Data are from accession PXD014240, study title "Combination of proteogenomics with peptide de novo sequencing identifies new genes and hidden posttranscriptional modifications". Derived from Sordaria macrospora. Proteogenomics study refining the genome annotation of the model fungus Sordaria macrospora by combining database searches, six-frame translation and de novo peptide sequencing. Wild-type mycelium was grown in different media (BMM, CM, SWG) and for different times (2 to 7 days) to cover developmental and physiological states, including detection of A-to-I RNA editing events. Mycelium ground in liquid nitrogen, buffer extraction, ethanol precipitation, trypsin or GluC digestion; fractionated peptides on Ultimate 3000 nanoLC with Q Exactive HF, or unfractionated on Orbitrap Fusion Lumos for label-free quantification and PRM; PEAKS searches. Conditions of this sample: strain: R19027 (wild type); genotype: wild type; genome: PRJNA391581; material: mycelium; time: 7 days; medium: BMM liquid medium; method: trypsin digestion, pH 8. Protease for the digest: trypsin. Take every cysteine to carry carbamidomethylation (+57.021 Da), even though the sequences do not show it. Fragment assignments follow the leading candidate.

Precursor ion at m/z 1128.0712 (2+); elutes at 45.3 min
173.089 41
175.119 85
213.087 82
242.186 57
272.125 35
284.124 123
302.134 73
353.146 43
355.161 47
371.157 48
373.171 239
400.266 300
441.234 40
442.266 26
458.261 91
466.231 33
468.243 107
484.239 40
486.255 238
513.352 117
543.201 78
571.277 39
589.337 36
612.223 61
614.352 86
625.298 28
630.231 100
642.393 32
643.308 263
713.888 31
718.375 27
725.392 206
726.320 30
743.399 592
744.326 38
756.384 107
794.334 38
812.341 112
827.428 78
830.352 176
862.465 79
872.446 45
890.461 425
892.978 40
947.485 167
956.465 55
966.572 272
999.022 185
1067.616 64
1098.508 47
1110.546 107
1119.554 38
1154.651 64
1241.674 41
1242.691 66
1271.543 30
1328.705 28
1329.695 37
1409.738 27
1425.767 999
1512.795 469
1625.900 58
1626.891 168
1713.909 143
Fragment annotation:
175.119: y1 +R
400.266: y3 +PK
513.352: y4 +I
642.393: y5 +E
966.572: y8 +PNL
1067.616: y9 +T
1154.651: y10 +S
1241.674: y11 +S
1328.705: y12 +S
1425.767: y13 +P
1512.795: y14 +S
1625.900: y15 +L
543.201: b6
630.231: b7 +S
830.352: b9 +LS
612.223: b7-H2O
812.341: b9-H2O
1271.543: b14-H2O
1119.554: prec-NH3^2
213.087: internal-DP
272.125: internal-SPS
284.124: internal-PDA
371.157: internal-PDAS
373.171: internal-SSTP
484.239: internal-PDASL
Peptide call: GSDPDASLSPSSSTPNLEIPKR - probable
Cleavages seen: 13 of 21; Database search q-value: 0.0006; Protein's organism: Sordaria macrospora